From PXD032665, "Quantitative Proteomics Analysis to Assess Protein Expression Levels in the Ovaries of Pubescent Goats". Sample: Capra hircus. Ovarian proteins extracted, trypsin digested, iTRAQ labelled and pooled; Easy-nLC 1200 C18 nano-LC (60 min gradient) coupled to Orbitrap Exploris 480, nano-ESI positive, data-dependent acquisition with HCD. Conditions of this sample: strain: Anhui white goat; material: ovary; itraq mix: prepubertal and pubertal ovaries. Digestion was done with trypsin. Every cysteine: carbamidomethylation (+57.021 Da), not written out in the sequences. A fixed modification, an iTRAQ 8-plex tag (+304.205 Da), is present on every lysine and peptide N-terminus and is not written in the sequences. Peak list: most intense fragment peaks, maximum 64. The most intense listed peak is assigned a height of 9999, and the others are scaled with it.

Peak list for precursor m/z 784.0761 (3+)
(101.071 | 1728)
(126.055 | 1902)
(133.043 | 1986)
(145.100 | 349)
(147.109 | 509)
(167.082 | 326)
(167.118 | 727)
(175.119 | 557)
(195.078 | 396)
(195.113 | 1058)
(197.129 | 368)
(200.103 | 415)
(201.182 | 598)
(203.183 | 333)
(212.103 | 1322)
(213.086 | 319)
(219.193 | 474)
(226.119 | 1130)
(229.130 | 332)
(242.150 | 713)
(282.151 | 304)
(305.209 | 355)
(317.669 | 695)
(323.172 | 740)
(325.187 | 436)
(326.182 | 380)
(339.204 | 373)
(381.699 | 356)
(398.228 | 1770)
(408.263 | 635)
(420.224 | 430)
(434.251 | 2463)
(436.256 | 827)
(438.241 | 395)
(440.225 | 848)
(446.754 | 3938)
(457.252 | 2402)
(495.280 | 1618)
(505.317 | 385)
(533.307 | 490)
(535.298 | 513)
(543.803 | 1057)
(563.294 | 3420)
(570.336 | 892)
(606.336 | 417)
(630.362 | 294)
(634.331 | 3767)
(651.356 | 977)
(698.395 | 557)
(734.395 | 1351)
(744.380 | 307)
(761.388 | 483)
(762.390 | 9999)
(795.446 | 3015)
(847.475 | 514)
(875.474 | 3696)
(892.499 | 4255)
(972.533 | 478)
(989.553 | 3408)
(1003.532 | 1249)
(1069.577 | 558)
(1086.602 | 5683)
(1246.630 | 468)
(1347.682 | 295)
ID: EEAQIQTCPPPPQIPNAR [99%]
PTMs: only the fixed ones
Formula: C94[13C]7H164N29[15N]O32S
Theoretical neutral mass: 2349.2054 Da
Bonds covered: 15 of 17
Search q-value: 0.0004
From protein: Complement factor H (CFH, A0A452FF76)
Species: Capra hircus
Neutral mass: 2349.206 Da
Order not fixed by the main ion series: P15-A17
Peak identities:
Imm-Q: 101.071
Imm-C(cam): 133.043
internal PP-CO: 167.118
y1: 175.119
internal PP: 195.113
internal AQ: 200.103
internal PN: 212.103
internal PQ: 226.119
y4^2: 229.130
internal QI: 242.150
intact tag: 305.209
internal PPQ: 323.172
internal IPN: 325.187
internal PQI: 339.204
y7^2: 398.228
internal PPPQ: 420.224
b1: 434.251
internal PPQI: 436.256
y8-NH3^2: 438.241
y4-NH3: 440.225
y8^2: 446.754
y4: 457.252
y9^2: 495.280
internal PPPQI: 533.307
a2: 535.298
y10^2: 543.803
b2: 563.294
y5: 570.336
a3: 606.336
internal PPPPQI: 630.362
b3: 634.331
y6: 698.395
a4: 734.395
b4-H2O: 744.380
b4: 762.390
y7: 795.446
b5: 875.474
y8: 892.499
y9-NH3: 972.533
y9: 989.553
b6: 1003.532
y10-NH3: 1069.577
y10: 1086.602
y11: 1246.630
y12: 1347.682